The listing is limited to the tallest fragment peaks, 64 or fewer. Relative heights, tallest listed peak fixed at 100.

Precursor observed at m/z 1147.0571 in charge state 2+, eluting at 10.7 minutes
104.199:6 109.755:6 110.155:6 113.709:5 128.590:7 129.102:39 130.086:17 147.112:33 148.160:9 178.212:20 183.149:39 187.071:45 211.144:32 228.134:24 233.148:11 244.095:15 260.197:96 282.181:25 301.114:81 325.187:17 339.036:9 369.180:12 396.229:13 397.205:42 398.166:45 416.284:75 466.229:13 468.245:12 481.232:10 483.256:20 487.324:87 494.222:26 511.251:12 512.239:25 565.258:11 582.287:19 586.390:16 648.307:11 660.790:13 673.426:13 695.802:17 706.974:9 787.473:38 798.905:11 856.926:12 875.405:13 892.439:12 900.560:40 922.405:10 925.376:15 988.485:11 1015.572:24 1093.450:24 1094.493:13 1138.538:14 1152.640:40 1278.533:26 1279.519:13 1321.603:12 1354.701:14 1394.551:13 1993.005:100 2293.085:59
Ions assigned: {"y1 +K": 147.112, "y2 +L": 260.197, "y4 +GV": 416.284, "y5 +A": 487.324, "y6 +V": 586.390, "y7 +S": 673.426, "y8 +N": 787.473, "y9 +I": 900.560, "y10 +D": 1015.572, "y11 +H": 1152.640, "y15++": 798.905, "y19": 1993.005, "b2 +GE": 187.071, "b3 +N": 301.114, "b4 +P": 398.166, "b5 +L": 511.251, "b6 +A": 582.287, "b12": 1278.533, "y1-H2O": 129.102, "y1-NH3": 130.086, "y19-NH3++": 988.485, "b5-NH3": 494.222, "b6-NH3": 565.258, "a5": 483.256, "precursor-NH3++": 1138.538, "int PL-CO": 183.149, "int PL": 211.144, "int IN": 228.134, "int EN": 244.095, "int PLA": 282.181, "int NPL": 325.187, "int PLAD": 397.205}
Rank 1: GENPLADDQSNHDINSVAGVLK
Probability: 99%
Theoretical neutral mass: 2292.0982 Da | Precursor error: +0.6 ppm | Intensity explained: 73% | Order taken from the database: G1-E2, D8-N11, G19-V20

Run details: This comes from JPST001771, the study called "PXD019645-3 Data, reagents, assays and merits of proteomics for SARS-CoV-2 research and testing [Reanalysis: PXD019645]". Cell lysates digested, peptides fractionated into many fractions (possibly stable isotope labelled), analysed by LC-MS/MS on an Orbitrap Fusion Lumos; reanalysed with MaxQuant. Recorded for this sample: material: cells. Digested with trypsin. The instrument in this experiment was Orbitrap Fusion Lumos.